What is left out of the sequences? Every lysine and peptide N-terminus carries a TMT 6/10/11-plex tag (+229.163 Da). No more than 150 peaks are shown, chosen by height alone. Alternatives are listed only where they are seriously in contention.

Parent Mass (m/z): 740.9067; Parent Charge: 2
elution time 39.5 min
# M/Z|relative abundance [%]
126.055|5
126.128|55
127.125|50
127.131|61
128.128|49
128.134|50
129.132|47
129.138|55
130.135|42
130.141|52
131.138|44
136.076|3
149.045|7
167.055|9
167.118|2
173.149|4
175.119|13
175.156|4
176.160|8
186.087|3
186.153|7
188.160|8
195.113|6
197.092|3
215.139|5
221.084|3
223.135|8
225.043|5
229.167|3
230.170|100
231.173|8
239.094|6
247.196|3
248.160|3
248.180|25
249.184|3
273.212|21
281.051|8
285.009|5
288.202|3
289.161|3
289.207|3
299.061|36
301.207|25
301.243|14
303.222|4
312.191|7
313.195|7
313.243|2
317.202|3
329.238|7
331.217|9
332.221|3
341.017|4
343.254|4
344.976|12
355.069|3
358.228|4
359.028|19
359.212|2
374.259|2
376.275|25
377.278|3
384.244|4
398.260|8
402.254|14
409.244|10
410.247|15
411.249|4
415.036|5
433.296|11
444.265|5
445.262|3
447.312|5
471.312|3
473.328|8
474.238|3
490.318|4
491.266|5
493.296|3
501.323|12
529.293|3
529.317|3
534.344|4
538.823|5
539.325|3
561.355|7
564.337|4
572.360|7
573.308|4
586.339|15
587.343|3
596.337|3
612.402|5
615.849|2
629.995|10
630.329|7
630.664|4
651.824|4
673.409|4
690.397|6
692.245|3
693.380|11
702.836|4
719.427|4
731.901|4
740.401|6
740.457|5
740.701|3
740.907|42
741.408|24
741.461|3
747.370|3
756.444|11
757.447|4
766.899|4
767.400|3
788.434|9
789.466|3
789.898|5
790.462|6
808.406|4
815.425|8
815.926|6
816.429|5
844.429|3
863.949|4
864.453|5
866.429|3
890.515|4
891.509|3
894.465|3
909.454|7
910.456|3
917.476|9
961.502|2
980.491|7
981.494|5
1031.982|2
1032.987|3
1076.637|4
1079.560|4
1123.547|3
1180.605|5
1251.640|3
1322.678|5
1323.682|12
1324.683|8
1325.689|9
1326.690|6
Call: ATVATDEMGK
Assignment confidence: high
Close rivals: -
Elemental formula: C57[13C]8H111N13[15N]2O21S
Monoisotopic mass: 1479.8009 Da
Precursor mass error: -1.4 ppm
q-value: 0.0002
Observed mass: 1479.799 Da
Matched peaks:
230.170 tag ion
127.131 tag reporter
126.128 tag reporter
129.138 tag reporter
130.141 tag reporter
128.134 tag reporter
127.125 tag reporter
128.128 tag reporter
129.132 tag reporter
131.138 tag reporter
130.135 tag reporter
740.907 p(2+)
376.275 y1
301.207 b1
741.408 p(2+) M+1
273.212 a1
402.254 b2
501.323 b3
693.380 y4
433.296 y2
917.476 b7
788.434 b6
473.328 a3
231.173 tag ion M+1
980.491 y7
909.454 y6
572.360 b4
981.494 y7 M+1
1180.605 y9
808.406 y5
731.901 p-H2O(2+)
564.337 y3
1079.560 y8
384.244 b2-H2O
673.409 b5
377.278 y1 M+1
910.456 y6 M+1
374.259 a2

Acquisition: Sample species: Drosophila melanogaster. Conditions of this sample: run type: fraction series; strain: w1118; material: thorax (skeletal muscle), male; mixed conditions: age 1 week and 8 weeks; fraction: 9. Cleaved with trypsin. Fragmentation by HCD; spectra measured on Orbitrap Fusion.